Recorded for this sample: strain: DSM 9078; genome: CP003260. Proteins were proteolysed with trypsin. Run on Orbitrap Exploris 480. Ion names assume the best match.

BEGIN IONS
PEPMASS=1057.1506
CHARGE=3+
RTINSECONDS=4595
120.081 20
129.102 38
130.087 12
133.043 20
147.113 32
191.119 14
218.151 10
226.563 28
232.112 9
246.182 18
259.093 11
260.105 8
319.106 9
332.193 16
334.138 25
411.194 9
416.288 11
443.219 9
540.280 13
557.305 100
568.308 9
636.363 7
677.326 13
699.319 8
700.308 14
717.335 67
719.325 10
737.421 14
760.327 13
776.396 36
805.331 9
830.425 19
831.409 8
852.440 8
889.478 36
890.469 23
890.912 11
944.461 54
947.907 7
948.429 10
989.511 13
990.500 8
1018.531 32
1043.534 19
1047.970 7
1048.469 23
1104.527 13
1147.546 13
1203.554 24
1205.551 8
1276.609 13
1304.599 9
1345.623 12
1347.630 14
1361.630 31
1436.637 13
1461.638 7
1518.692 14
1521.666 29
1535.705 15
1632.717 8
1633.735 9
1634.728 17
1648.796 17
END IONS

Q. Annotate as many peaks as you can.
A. 120.081 is b2-H2O^2+, 129.102 is y1-H2O, 130.087 is y1-NH3, 133.043 is immonium C(cam), 147.113 is y1, 218.151 is y2, 232.112 is C[+57.0215]V-CO internal, 259.093 is EE internal, 260.105 is C[+57.0215]V internal, 319.106 is C[+57.0215]GT internal, 332.193 is y3, 443.219 is b4, 540.280 is y5-NH3, 557.305 is y5, 677.326 is b6, 700.308 is y6-NH3, 717.335 is y6, 776.396 is b7, 830.425 is y7, 889.478 is b8, 944.461 is y8, 1018.531 is b9, 1043.534 is y9, 1147.546 is b10, 1203.554 is y10, 1276.609 is b11, 1304.599 is y11, 1361.630 is y12, 1436.637 is b12, 1518.692 is b13-NH3, 1521.666 is y13, 1535.705 is b13, 1634.728 is y14, 1648.796 is b14

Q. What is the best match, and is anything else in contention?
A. KQGESFVIEEEC[+57.0215]VLC[+57.0215]GTC[+57.0215]VNIC[+57.0215]PQNAK
Estimated probability: 99%
Alternative assignments: none found

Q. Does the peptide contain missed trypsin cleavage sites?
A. The count is 1, after K1.

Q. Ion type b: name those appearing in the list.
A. b4, b6, b7, b8, b9, b10, b11, b12, b13 and b14.

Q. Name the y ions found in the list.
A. y1, y2, y3, y5, y6, y7, y8, y9, y10, y11, y12, y13 and y14.

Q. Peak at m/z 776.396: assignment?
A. Identity of m/z 776.396: b7 - the first 7 residues (KQGESFV), charge 1+.